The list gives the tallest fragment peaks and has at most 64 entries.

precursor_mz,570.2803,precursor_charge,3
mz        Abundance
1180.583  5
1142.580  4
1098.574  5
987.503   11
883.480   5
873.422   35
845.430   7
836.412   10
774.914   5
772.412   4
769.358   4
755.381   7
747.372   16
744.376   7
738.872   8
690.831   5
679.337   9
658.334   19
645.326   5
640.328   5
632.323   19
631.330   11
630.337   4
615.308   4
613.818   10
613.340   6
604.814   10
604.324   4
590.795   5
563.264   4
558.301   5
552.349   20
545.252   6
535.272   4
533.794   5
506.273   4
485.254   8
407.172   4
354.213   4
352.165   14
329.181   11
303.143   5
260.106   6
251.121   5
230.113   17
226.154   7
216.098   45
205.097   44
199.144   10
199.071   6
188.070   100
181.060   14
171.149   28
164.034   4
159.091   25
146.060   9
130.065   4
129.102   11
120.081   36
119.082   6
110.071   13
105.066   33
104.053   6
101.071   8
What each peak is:
y1 205.097
y2 352.165
y6 836.412
y10²⁺ 690.831
y11²⁺ 747.372
b2 216.098
b3 329.181
b5 613.340
b6 744.376
b7 873.422
b9 1098.574
b10²⁺ 613.818
b11²⁺ 679.337
b2-NH3 199.071
b10-H2O²⁺ 604.814
a7 845.430
internal-PKQ 354.213
internal-QMF 407.172
internal-PKQM 485.254
internal-KQMF 535.272
internal-QRME 545.252
internal-PKQMF 632.323
immonium Q 101.071
immonium M 104.053
immonium F 120.081
immonium W 159.091
Sequence: SQLQRMEPKQMFW
Estimated confidence: almost certain, 99%
Calculated mass: 1707.8225 Da
Precursor error: -2.0 ppm
Cleavages seen: 9 of 12
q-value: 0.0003
Protein match: Acyl-coenzyme A thioesterase 8 (ACOT8, O14734)
Species: Homo sapiens
Observed mass: 1707.819 Da
Order taken from the database: S1-Q2, Q4-R5, P8-K9

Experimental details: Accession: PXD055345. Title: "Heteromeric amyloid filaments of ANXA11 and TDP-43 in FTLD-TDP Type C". Organism: Homo sapiens. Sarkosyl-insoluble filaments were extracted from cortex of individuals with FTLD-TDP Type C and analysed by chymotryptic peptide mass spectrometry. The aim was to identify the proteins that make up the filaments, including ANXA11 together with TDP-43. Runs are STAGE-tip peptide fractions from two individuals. Conditions of this sample: material: prefrontal cortex, sarkosyl-insoluble filament extract; clinical group: FTLD-TDP type C; extract: sarkosyl-insoluble, chymotrypsin digest; fraction: 1. The enzyme used for digestion was chymotrypsin. Instrument and fragmentation method: Q Exactive Plus, HCD.